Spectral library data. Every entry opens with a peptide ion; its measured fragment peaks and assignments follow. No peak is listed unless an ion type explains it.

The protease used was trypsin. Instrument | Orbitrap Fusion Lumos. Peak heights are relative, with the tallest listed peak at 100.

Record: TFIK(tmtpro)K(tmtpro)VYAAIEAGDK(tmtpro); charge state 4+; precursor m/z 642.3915
221.127[14] = a2
249.122[12] = b2
305.213[50] = tag ion
451.320[95] = y1
566.344[22] = y2
613.908[48] = b5^2+
623.367[100] = y3
663.446[40] = b6^2+
694.401[49] = y4
744.975[17] = b7^2+
780.494[23] = b8^2+
816.008[31] = b9^2+
823.445[32] = y5
Probability correct: 0.99

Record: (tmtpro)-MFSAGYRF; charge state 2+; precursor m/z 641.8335
305.160[72] = y2-NH3
305.215[29] = tag ion
322.186[17] = y2
436.255[46] = b1
559.288[22] = b7^2+
583.323[37] = b2
613.310[29] = y5
670.355[62] = b3
700.340[41] = y6
798.411[100] = b5
847.409[33] = y7
933.482[25] = a6
961.468[20] = b6
Probability correct: 0.99

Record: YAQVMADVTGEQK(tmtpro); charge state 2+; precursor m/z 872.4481
207.112[19] = a2
235.107[17] = b2
299.171[19] = int. AQV
363.166[84] = b3
451.319[62] = y1
462.232[31] = b4
579.378[36] = y2
708.416[22] = y3
765.442[48] = y4
866.488[100] = y5
965.547[20] = y6
1080.584[56] = y7
1151.626[29] = y8
1282.649[40] = y9
Probability correct: 0.99

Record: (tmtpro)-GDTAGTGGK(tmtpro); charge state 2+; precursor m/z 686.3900
305.214[26] = tag ion
362.237[17] = b1
451.320[32] = y1
477.263[100] = b2
508.341[33] = y2
565.363[64] = y3
578.311[54] = b3
649.347[71] = b4
666.413[31] = y4
677.384[39] = precursor-H2O^2+
706.368[35] = b5
723.432[96] = y5
794.469[34] = y6
807.418[40] = b6
864.431[22] = b7
895.516[80] = y7
921.459[30] = b8
1010.546[20] = y8
Probability correct: 0.99

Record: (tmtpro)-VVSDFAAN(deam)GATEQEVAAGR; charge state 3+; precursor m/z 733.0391
120.080[34] = immonium F
232.140[6] = y2
244.092[4] = int. AN(deam)G
258.108[3] = int. EQ
303.177[8] = y3
305.214[3] = tag ion
374.214[17] = y4
376.288[3] = a1
404.282[22] = b1
473.282[11] = y5
503.350[16] = b2
590.383[6] = b3
602.324[12] = y6
705.409[100] = b4
713.358[4] = y7-NH3
730.383[17] = y7
824.484[4] = a5
841.413[3] = y8-H2O
852.476[30] = b5
859.425[14] = y8
923.514[19] = b6
960.472[20] = y9
994.549[9] = b7
1031.508[9] = y10
1088.530[11] = y11
1185.541[3] = y12-H2O
1186.538[4] = y12-NH3
1203.557[20] = y12
1256.581[3] = y13-H2O
1257.588[3] = y13-H2O iso1
1274.594[10] = y13
Probability correct: 0.99